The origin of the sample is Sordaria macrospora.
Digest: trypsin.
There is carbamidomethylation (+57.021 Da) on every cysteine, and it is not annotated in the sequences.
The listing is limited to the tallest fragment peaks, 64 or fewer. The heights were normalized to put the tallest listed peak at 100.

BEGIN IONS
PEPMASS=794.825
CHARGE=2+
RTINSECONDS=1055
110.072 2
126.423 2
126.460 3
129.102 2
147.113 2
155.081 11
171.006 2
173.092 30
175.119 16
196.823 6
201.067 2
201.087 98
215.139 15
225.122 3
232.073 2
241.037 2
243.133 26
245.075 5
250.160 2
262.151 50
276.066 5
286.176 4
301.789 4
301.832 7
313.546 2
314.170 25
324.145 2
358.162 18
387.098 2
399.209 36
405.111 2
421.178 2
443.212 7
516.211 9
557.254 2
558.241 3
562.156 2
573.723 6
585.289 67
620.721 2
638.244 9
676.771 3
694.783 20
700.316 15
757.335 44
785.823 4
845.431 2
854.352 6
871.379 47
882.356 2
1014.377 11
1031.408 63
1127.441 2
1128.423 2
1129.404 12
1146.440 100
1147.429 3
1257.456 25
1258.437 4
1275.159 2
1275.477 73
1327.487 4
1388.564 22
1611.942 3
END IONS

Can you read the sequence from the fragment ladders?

The precursor appears at m/z 794.825 with charge 2+; its neutral mass is 1587.635 Da.

y ladder, starting at 19.018 for water plus a proton, read from the C-terminus:
y1 175.119: +156.101 = R
y2 262.151: +87.032 = S
y3 399.209: +137.058 = H
y4 585.289: +186.080 = W
y5 700.316: +115.027 = D
y6 757.335: +57.019 = G
y7 871.379: +114.044 = N
y8 1031.408: +160.029 = C(+57.02)
y9 1146.440: +115.032 = D
y10 1275.477: +129.037 = E
y11 1388.564: +113.087 = L/I
Delta (MH+ - last y): 200.08 = tentatively A + E, order unknown

b-ion ladder, read starting at the N-terminus, from a single proton (1.007):
b2 201.087: +200.080 = tentatively A + E, order unknown
b3 314.170: +113.083 = L/I
b4 443.212: +129.042 = E
b5 558.241: +115.029 = D
b? 1327.487: +769.246 = residues left unassigned
(MH+ - H2O) less the final b ion: 243.15 = tentatively R + S, order unknown

Putting the steps together: {200.080}LEDCNGDWHSR. This is not a full sequence. L = Leu or Ile.

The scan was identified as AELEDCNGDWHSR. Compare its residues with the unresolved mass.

AE weighs 200.080, for the gap of 200.080.
The peptide's calculated mass is 1587.637 Da.

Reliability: firm
What each peak is:
- 110.072: H immonium
- 173.092: a2
- 175.119: y1
- 201.087: b2
- 215.139: internal EL-CO
- 225.122: internal EL-H2O
- 243.133: internal EL
- 245.075: internal ED
- 262.151: y2
- 276.066: internal DC
- 286.176: a3
- 314.170: b3
- 324.145: internal WH
- 358.162: internal LED
- 399.209: y3
- 443.212: b4
- 516.211: y8^2
- 558.241: b5
- 573.723: y9^2
- 585.289: y4
- 638.244: y10^2
- 694.783: y11^2
- 700.316: y5
- 757.335: y6
- 785.823: parent-H2O^2
- 854.352: y7-NH3
- 871.379: y7
- 1014.377: y8-NH3
- 1031.408: y8
- 1128.423: y9-H2O
- 1129.404: y9-NH3
- 1146.440: y9
- 1257.456: y10-H2O
- 1275.477: y10
- 1327.487: b11
- 1388.564: y11